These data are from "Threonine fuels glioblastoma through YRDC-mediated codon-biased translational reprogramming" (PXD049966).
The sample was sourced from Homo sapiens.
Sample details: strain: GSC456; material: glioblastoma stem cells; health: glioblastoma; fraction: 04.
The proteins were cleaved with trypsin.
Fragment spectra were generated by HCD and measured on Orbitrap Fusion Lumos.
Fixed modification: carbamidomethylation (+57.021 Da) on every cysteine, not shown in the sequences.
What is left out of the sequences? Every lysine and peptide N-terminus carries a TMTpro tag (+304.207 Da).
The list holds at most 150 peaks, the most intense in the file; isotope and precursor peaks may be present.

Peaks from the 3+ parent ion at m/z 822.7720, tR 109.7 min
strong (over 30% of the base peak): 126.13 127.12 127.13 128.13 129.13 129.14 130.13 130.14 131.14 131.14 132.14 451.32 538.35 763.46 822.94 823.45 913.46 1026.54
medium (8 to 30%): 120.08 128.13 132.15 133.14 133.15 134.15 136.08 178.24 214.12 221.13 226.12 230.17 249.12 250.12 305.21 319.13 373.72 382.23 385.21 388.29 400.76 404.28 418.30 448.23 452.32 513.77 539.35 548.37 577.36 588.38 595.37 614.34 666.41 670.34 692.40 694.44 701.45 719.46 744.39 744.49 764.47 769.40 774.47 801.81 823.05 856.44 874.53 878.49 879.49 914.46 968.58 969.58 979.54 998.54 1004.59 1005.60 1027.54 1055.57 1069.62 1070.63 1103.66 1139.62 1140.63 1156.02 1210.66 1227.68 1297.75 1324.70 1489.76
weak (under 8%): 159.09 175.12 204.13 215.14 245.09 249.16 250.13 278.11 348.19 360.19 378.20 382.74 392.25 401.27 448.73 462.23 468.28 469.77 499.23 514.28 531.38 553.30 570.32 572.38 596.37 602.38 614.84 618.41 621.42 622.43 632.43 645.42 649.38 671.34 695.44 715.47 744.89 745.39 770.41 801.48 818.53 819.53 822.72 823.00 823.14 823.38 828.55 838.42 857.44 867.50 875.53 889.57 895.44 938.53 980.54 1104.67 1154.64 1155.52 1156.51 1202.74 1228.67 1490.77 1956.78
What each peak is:
451.32  y1 +K
538.35  y2 +S
666.41  y3 +Q
763.46  y4 +P
382.23  y4^2
878.49  y5 +D
979.54  y6 +T
468.28  b1 +Y
670.34  b3 +SD
769.40  b4 +V
856.44  b5 +S
913.46  b6 +G
1026.54  b7 +L
1139.62  b8 +L
1210.66  b9 +A
1324.70  b10 +N
649.38  y3-NH3
373.72  y4-NH3^2
838.42  b5-H2O
895.44  b6-H2O
998.54  a7
226.12  int. PQ
250.12  int. NY-CO
278.11  int. NY
462.23  int. LANY
136.08  imm Y
305.21  tag ion
126.13  reporter
127.12  reporter
127.13  reporter
128.13  reporter
128.13  reporter
129.13  reporter
129.14  reporter
130.13  reporter
130.14  reporter
131.14  reporter
131.14  reporter
132.14  reporter
132.15  reporter
133.14  reporter
133.15  reporter
134.15  reporter
382.74  y4^2 M+1
452.32  y1 M+1
539.35  y2 M+1
671.34  b3 M+1
764.47  y4 M+1
770.41  b4 M+1
857.44  b5 M+1
879.49  y5 M+1
914.46  b6 M+1
980.54  y6 M+1
1027.54  b7 M+1
1140.63  b8 M+1
Candidates, best first:
- YSDVSGLLANYTDPQSK 99%
Mods: only the fixed ones
Elemental formula: C97[13C]14H174N22[15N]4O36
Monoisotopic mass: 2465.2935 Da
Mass error: +0.3 ppm
Share of listed intensity explained: 56%
Cleavages seen: 15 of 16
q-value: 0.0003
Protein: INO80 complex subunit C (INO80C, Q6PI98)
Order not fixed by the main ion series: S2-D3